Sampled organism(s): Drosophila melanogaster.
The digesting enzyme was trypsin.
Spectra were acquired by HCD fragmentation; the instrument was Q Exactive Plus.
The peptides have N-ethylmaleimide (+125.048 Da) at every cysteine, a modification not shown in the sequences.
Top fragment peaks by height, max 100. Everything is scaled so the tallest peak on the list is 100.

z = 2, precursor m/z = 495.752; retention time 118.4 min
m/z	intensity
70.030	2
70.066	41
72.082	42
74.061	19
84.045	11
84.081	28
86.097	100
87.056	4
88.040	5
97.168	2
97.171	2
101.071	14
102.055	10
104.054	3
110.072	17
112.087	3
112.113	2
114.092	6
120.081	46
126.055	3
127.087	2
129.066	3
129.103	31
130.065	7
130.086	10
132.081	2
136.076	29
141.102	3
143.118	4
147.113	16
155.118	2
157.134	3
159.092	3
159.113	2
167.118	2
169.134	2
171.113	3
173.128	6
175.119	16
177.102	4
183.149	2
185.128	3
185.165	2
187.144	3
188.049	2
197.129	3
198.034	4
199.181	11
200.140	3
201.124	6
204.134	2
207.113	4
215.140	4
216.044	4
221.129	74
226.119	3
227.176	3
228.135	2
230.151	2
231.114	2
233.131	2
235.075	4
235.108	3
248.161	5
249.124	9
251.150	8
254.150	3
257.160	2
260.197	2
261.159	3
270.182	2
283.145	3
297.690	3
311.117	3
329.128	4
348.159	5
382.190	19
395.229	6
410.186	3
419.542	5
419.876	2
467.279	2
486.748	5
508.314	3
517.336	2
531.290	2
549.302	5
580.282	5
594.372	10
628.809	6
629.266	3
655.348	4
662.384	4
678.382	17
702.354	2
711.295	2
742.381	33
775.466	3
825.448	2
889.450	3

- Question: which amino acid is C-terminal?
  K = lysine.

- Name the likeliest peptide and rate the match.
  TFSM[+15.9949]LFTK
Confidence in the match: 0.99

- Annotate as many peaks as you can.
  L/I immonium (86.097), a2 (221.129), F immonium (120.081), y6 (742.381), y1-H2O (129.103), K-NH3 immonium (84.081), a1 (74.061), y6-CH4SO (678.382), y1 (147.113), y1-NH3 (130.086), b2 (249.124), y3 (395.229), y2 (248.161), prec-H2O++ (486.748), int. SM[+15.9949]L (348.159), y5 (655.348), y4 (508.314), M immonium (104.054), y7 (889.450), y2-H2O (230.151), b2-H2O (231.114), y7-CH4SO (825.448)